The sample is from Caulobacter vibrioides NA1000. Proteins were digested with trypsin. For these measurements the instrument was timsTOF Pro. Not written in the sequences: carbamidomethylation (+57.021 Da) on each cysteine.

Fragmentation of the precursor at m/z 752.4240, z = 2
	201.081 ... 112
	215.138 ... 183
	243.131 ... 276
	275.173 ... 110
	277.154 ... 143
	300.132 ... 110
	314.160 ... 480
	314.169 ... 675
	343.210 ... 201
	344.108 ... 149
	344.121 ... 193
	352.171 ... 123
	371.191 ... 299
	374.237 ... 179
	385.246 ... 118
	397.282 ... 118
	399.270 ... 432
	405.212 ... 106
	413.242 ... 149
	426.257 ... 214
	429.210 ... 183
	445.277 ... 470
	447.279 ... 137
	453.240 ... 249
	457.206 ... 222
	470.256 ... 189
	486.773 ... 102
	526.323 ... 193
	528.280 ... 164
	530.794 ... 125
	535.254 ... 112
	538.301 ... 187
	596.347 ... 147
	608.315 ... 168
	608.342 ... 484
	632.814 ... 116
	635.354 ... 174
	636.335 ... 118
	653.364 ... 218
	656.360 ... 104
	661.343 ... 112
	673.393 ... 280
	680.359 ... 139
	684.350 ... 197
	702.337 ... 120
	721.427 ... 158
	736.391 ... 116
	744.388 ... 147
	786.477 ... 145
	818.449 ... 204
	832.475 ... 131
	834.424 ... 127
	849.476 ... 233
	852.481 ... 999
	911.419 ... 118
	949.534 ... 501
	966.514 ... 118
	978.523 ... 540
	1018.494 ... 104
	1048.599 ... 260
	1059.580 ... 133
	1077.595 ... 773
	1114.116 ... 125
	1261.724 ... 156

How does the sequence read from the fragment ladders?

With a charge of 2+, the precursor at m/z 752.4240 amounts to 1502.833 Da as a neutral molecule.

y series, read from the C-terminus, starting from water plus a proton (19.018):
y? 374.237: +355.219 = a gap of unknown composition
y? 445.277: +71.040 = A
y? 608.342: +163.065 = Y
y? 721.427: +113.085 = L/I
y? 849.476: +128.049 = Q
y? 978.523: +129.047 = E
y? 1077.595: +99.072 = V
y? 1261.724: +184.129 = a gap consistent with A + L/I
Whole peptide (MH+) minus the last y ion: 242.12 = a gap consistent with E + L/I, or N + Q

The b ladder begins at 1.007 (a proton) and is read from the N-terminus:
b2 243.131: +242.124 = a gap consistent with E + L/I, or K + N
b3 314.169: +71.038 = A
b5 526.323: +212.154 = a gap consistent with L/I + V
b? 1059.580: +533.257 = a gap of unknown composition

Joining the ladders at b 314.169 and y 1077.595: 113.08 = L/I

That gives {242.124}ALVEQLYA{355.219}; these steps do not settle the rest. Mass does not tell L from I, so L stands for either.

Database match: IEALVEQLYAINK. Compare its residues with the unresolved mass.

242.124 = IE (calculated 242.127)
355.219 = INK (calculated 355.222)
The whole peptide comes to 1502.834 Da, against 1502.833 measured.

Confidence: high, 99%
Ions assigned: 215.138 is a2, 243.131 is b2, 314.169 is b3, 371.191 is int EQL, 374.237 is y3, 405.212 is int QLY, 413.242 is int EALV, 445.277 is y4, 526.323 is b5, 530.794 is y9-17(2+), 608.342 is y5, 721.427 is y6, 849.476 is y7, 978.523 is y8, 1059.580 is b9, 1077.595 is y9, 1261.724 is y11
Probable co-eluting peptide: NDNIVYIGDLIQK (2+, m/z 752.90): 275.173 is y2, 344.121 is b3, 457.206 is b4, 786.477 is y7, 949.534 is y8, 1048.599 is y9